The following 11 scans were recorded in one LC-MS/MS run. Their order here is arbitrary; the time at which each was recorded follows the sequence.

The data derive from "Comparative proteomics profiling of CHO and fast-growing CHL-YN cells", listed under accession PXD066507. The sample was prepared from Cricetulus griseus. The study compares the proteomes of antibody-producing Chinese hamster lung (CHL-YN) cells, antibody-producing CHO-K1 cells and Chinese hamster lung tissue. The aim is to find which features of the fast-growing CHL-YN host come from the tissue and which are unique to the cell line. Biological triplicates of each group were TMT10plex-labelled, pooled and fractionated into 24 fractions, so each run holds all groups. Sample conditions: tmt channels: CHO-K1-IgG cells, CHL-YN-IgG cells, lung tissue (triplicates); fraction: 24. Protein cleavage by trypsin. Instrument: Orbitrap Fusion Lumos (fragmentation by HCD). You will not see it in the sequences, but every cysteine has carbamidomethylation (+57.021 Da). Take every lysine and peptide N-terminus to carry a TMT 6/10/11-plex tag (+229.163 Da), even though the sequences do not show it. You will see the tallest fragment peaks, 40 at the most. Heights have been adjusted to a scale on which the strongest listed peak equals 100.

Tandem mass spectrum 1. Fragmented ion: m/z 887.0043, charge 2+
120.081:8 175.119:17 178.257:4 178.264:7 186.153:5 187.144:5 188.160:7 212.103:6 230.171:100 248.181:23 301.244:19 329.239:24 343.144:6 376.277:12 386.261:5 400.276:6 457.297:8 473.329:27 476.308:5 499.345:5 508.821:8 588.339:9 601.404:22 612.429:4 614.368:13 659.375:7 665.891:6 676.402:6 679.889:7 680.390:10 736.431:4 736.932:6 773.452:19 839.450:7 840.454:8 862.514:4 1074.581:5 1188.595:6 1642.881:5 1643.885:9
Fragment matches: y1 +K = 376.277 | y2 +P = 473.329 | b1 +V = 329.239 | b2 +F = 476.308 | b5 +FTD = 839.450 | a1 = 301.244 | imm. F = 120.081 | whole tag = 230.171
First choice: VFFTDYGQIPK
Confidence: 0.99
Retention time: 68.0 min

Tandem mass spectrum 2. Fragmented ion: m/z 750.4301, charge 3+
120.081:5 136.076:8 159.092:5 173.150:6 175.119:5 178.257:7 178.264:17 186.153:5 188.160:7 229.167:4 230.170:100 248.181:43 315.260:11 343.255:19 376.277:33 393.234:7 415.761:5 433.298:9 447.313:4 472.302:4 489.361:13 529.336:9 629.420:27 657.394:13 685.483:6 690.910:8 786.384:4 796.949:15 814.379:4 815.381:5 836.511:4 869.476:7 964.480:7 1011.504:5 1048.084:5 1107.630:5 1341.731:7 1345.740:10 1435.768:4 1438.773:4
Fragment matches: y1 +K = 376.277 | y2 +G = 433.298 | y4 +PV = 629.420 | y8^2+ = 690.910 | y10^2+ +PD = 796.949 | b1 +L = 343.255 | b2 +W = 529.336 | b3 +Q = 657.394 | b5 +PD = 869.476 | a1 = 315.260 | int(PDACYK) = 964.480 | imm. Y = 136.076 | imm. W = 159.092 | whole tag = 230.170
First choice: LWQPDACYKPVGK
Confidence: 0.99
Retention time: 57.8 min

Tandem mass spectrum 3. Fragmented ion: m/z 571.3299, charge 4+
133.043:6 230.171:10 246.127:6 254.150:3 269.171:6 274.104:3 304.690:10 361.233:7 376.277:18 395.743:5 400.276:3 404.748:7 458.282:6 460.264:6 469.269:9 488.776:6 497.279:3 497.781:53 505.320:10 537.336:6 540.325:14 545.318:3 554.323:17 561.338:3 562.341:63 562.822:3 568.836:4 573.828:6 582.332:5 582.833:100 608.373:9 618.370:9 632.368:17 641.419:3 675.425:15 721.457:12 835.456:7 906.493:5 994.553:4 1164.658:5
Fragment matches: y1 +K = 376.277 | y2 +E = 505.320 | y3 +G = 562.341 | y4 +I = 675.425 | y5 +C = 835.456 | y6 +A = 906.493 | b2 +VA = 400.276 | b3 +H = 537.336 | b3^2+ = 269.171 | b4 +A = 608.373 | b4^2+ = 304.690 | b5 +L = 721.457 | b5^2+ = 361.233 | b6^2+ +S = 404.748 | b7^2+ +E = 469.269 | b8 +G = 994.553 | b8^2+ = 497.781 | b9^2+ +L = 554.323 | b10 +G = 1164.658 | b10^2+ = 582.833 | b11^2+ +V = 632.368 | y3-NH3 = 545.318 | b6-H2O^2+ = 395.743 | b7-H2O^2+ = 460.264 | b8-H2O^2+ = 488.776 | b10-H2O^2+ = 573.828 | int(SEG) = 274.104 | imm. C(cam) = 133.043 | whole tag = 230.171
First choice: VAHALSEGLGVIACIGEK
Confidence: 0.99
Retention time: 72.9 min

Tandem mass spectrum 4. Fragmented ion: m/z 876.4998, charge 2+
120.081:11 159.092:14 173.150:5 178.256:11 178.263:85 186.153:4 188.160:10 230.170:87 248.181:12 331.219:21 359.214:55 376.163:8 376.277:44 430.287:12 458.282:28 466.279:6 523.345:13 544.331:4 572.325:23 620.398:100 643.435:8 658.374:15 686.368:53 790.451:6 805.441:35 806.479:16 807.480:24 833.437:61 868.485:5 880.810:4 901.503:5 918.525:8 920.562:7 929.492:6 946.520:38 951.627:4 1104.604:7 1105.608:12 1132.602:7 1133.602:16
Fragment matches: y1 +K = 376.277 | y2 +F = 523.345 | y3 +P = 620.398 | y4 +W = 806.479 | b1 +E = 359.214 | b2 +V = 458.282 | b3 +N = 572.325 | b4 +N = 686.368 | b5 +F = 833.437 | b6 +L = 946.520 | b7 +W = 1132.602 | b6-NH3 = 929.492 | a1 = 331.219 | a2 = 430.287 | a3 = 544.331 | a4 = 658.374 | a5 = 805.441 | a6 = 918.525 | a7 = 1104.604 | int(NNF) = 376.163 | imm. F = 120.081 | imm. W = 159.092 | whole tag = 230.170
First choice: EVNNFLWPFK
Confidence: 0.99
Retention time: 77.0 min

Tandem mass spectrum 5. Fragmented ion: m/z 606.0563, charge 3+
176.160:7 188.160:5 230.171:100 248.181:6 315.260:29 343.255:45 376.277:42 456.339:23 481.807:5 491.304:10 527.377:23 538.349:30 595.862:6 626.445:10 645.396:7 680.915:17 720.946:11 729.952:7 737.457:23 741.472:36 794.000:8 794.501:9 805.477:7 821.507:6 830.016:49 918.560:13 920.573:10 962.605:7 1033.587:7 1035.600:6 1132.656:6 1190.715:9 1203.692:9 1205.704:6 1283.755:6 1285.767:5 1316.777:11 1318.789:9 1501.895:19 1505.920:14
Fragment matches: y1 +K = 376.277 | y2 +D = 491.304 | y4 +NK = 962.605 | y4^2+ = 481.807 | y5^2+ +I = 538.349 | y6 +D = 1190.715 | y6^2+ = 595.862 | y7^2+ +V = 645.396 | y8^2+ +A = 680.915 | y9^2+ +I = 737.457 | b1 +I = 343.255 | b2 +I = 456.339 | b3 +A = 527.377 | b4 +V = 626.445 | b5 +D = 741.472 | b9^2+ = 720.946 | a1 = 315.260 | whole tag = 230.171
First choice: IIAVDINKDK
Confidence: 0.98
Retention time: 55.8 min

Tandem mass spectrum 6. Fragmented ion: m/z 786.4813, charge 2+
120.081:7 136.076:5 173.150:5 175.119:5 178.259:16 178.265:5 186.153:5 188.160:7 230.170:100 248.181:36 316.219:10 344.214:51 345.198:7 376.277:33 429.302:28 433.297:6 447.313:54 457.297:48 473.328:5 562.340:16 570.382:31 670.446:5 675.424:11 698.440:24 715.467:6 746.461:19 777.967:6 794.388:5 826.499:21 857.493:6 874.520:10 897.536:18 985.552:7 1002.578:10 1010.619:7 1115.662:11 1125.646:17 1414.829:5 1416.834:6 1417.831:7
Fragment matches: y1 +K = 376.277 | y2 +A = 447.313 | y3 +D = 562.340 | y4 +I = 675.424 | y5 +A = 746.461 | y6 +Q = 874.520 | y7 +Q = 1002.578 | y8 +I = 1115.662 | b1 +N = 344.214 | b2 +I = 457.297 | b3 +I = 570.382 | b4 +Q = 698.440 | b5 +Q = 826.499 | b6 +A = 897.536 | b7 +I = 1010.619 | b8 +D = 1125.646 | y6-NH3 = 857.493 | y7-NH3 = 985.552 | a1 = 316.219 | a2 = 429.302 | a4 = 670.446 | parent-NH3^2+ = 777.967 | whole tag = 230.170
First choice: NIIQQAIDAK
Confidence: 0.99
Retention time: 63.2 min

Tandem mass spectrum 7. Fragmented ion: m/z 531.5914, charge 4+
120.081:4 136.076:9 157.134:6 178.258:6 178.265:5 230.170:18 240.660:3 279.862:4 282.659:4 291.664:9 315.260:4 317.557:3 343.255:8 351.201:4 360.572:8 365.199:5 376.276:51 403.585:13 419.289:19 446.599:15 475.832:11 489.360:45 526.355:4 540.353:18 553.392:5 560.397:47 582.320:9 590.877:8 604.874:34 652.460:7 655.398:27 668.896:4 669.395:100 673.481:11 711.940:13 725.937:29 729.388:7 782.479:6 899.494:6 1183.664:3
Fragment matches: y1 +K = 376.276 | y2 +L = 489.360 | y3 +A = 560.397 | y4 +L = 673.481 | b1 +L = 343.255 | b2^2+ +H = 240.660 | b3^2+ +K = 419.289 | b3^3+ = 279.862 | b4^2+ +L = 475.832 | b4^3+ = 317.557 | b5^2+ +E = 540.353 | b5^3+ = 360.572 | b6^2+ +E = 604.874 | b6^3+ = 403.585 | b7^2+ +E = 669.395 | b7^3+ = 446.599 | b8^2+ +L = 725.937 | b9^2+ +L = 782.479 | a1 = 315.260 | whole tag = 230.170
First choice: LHKLEEELLALK
Confidence: 0.99
Retention time: 71.5 min

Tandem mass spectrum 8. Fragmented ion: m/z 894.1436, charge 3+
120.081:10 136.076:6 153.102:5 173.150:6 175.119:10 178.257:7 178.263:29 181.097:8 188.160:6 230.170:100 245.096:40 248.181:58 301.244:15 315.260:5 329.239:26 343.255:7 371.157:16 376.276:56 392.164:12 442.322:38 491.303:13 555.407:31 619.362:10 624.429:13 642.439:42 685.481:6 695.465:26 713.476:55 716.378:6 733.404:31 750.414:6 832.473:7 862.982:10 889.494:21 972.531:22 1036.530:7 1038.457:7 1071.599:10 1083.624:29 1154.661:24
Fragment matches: y1 +K = 376.276 | y2 +D = 491.303 | y3 +Q = 619.362 | y4 +N = 733.404 | y5 +V = 832.473 | y6 +G = 889.494 | y7 +M[+15.9949] = 1036.530 | b1 +V = 329.239 | b2 +I = 442.322 | b3 +I = 555.407 | b4 +S = 642.439 | b5 +A = 713.476 | b9 = 1083.624 | b10 +A = 1154.661 | y4-NH3 = 716.378 | y7-CH4SO = 972.531 | y8-CH4SO = 1071.599 | b4-H2O = 624.429 | b5-H2O = 695.465 | a1 = 301.244 | a5 = 685.481 | int(PM[+15.9949]) = 245.096 | int(PSAD) = 371.157 | int(PM[+15.9949]F) = 392.164 | imm. F = 120.081 | whole tag = 230.170
First choice: VIISAPSADAPM[+15.9949]FVM[+15.9949]GVNQDK
Confidence: 0.99
Retention time: 61.6 min

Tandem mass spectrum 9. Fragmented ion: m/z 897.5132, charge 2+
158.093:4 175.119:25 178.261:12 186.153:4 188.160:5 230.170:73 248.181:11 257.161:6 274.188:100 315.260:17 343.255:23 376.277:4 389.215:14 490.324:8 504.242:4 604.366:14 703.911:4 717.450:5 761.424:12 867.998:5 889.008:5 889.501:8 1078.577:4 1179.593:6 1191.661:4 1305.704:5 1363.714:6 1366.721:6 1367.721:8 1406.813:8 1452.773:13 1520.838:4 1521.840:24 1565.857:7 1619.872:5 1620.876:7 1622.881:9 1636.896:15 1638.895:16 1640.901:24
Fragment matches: y1 +R = 175.119 | y2 +V = 274.188 | y3 +D = 389.215 | y4 +D = 504.242 | b1 +L = 343.255 | b2 +F = 490.324 | b3 +N = 604.366 | b4 +L = 717.450 | b9 = 1520.838 | y1-NH3 = 158.093 | y2-NH3 = 257.161 | a1 = 315.260 | whole tag = 230.170
First choice: LFNLSKEDDVR
Confidence: 0.99
Retention time: 57.9 min

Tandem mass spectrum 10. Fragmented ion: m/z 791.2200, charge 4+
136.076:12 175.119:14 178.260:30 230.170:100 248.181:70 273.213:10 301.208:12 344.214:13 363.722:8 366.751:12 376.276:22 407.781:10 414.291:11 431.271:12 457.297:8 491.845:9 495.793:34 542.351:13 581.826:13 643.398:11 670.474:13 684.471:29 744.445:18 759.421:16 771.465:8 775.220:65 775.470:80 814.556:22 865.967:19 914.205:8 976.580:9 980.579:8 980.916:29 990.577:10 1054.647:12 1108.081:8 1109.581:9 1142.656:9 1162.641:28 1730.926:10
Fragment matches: y1 +K = 376.276 | y4^2+ +TVR = 366.751 | y5^2+ +E = 431.271 | y6 +E = 990.577 | y6^2+ = 495.793 | b1 +N = 344.214 | b2 +L = 457.297 | b3 +K = 814.556 | b3^2+ = 407.781 | b6^2+ +PVK = 684.471 | y13-CH4SO = 1730.926 | b14-NH3^2+ = 1142.656 | parent-CH4SO^4+ = 775.220 | whole tag = 230.170 | parent-CH4SO^4+ 13C = 775.470
First choice: NLKPVKPM[+15.9949]QFLGDEETVRK
Confidence: 0.99
Retention time: 51.4 min

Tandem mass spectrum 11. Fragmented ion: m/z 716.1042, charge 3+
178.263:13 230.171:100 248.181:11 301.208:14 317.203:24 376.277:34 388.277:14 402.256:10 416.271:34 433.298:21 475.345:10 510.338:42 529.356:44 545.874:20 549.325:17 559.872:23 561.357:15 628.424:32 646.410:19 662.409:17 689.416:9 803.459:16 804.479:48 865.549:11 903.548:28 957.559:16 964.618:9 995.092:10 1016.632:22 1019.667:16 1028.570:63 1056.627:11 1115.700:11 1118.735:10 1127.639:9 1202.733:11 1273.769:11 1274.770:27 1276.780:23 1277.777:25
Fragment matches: y1 +K = 376.277 | y2 +G = 433.298 | y3 +Q = 561.357 | y4 +Q = 689.416 | y5 +N = 803.459 | y7 +PQ = 1028.570 | y8 +V = 1127.639 | b1 +A = 301.208 | b2 +T = 402.256 | b3 +F = 549.325 | b4 +I = 662.409 | b5 +K = 1019.667 | b5^2+ = 510.338 | b6 +V = 1118.735 | b6^2+ = 559.872 | y2-NH3 = 416.271 | whole tag = 230.171
First choice: ATFIKVPQNQQGK
Confidence: 0.99
Further peaks fit a co-eluting peptide: SVLVSAGNVK (2+), giving y2 = 475.345 | b3 = 529.356 | b4 = 628.424 | y4 = 646.410 | y6 = 804.479 | y7 = 903.548 | b8 = 957.559 | y8 = 1016.632 | b9 = 1056.627 | y9 = 1115.700
Retention time: 48.7 min